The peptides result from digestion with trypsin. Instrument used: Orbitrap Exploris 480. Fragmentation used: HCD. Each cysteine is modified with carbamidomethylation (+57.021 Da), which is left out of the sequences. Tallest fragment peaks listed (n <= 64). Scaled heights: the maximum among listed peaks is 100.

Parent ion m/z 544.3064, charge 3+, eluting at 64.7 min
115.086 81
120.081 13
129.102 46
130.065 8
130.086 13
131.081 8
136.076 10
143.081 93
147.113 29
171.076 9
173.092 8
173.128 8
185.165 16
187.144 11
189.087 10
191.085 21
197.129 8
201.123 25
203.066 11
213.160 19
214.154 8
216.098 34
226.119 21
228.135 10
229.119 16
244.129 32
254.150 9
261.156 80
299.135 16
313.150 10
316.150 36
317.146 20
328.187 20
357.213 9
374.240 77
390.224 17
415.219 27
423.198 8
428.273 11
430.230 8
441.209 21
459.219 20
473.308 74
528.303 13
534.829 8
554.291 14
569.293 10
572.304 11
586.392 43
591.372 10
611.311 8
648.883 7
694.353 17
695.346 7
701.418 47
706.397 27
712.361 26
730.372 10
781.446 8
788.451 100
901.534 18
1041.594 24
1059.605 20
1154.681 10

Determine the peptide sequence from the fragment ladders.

Given a precursor m/z of 544.3064 and a charge of 3+, the neutral mass equals 1629.897 Da.

y ions: C-terminus first, starting mass water plus a proton (19.018):
y1 147.113: +128.095 = K
y2 261.156: +114.043 = N
y3 374.240: +113.084 = L/I
y4 473.308: +99.068 = V
y5 586.392: +113.084 = L/I
y6 701.418: +115.026 = D
y7 788.451: +87.033 = S
y8 901.534: +113.083 = L/I
y10 1059.605: +158.071 = a mass that would fit A + S, or G + T
Difference between MH+ and the last y ion: 571.30 = residues left unassigned

From the N-terminus, the b series, with one proton (1.007) as its origin:
b2 143.081: +142.074 = a mass that would fit A + A
b3 244.129: +101.048 = T
b5 459.219: +215.090 = a mass that would fit N + T, or Q + S
b6 572.304: +113.085 = L/I
b8 730.372: +158.068 = a mass that would fit A + S, or G + T

Combined: {142.074}T{215.090}L{158.068}LSDLVLNK. These steps give only the mass of each gap. I and L are not distinguished.

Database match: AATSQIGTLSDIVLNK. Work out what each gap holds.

The gap of 142.074 is AA, calculated 142.074.
The gap of 215.090 is SQ, calculated 215.091.
The gap of 158.068 is GT, calculated 158.069.
Its calculated mass is 1629.894 Da, and the precursor gives 1629.897.

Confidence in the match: 0.99
What each peak is: 147.113 [y1 +K]; 261.156 [y2 +N]; 131.081 [y2(2+)]; 374.240 [y3 +L]; 473.308 [y4 +V]; 586.392 [y5 +I]; 701.418 [y6 +D]; 788.451 [y7 +S]; 901.534 [y8 +L]; 1059.605 [y10 +GT]; 143.081 [b2 +AA]; 244.129 [b3 +T]; 459.219 [b5 +SQ]; 572.304 [b6 +I]; 730.372 [b8 +GT]; 129.102 [y1-H2O]; 130.086 [y1-NH3]; 357.213 [y3-NH3]; 1041.594 [y10-H2O]; 1154.681 [y11-H2O]; 226.119 [b3-H2O]; 313.150 [b4-H2O]; 441.209 [b5-H2O]; 554.291 [b6-H2O]; 611.311 [b7-H2O]; 712.361 [b8-H2O]; 115.086 [a2]; 171.076 [int TS-H2O]; 173.092 [int AT]; 173.128 [int LS-CO]; 185.165 [int IV-CO]; 189.087 [int TS]; 201.123 [int LS]; 203.066 [int SD]; 213.160 [int IV]; 216.098 [int SQ]; 228.135 [int LN]; 229.119 [int DI]; 299.135 [int TSQ-H2O]; 316.150 [int LSD]; 317.146 [int TSQ]; 328.187 [int DIV]; 415.219 [int SDIV]; 430.230 [int TSQI]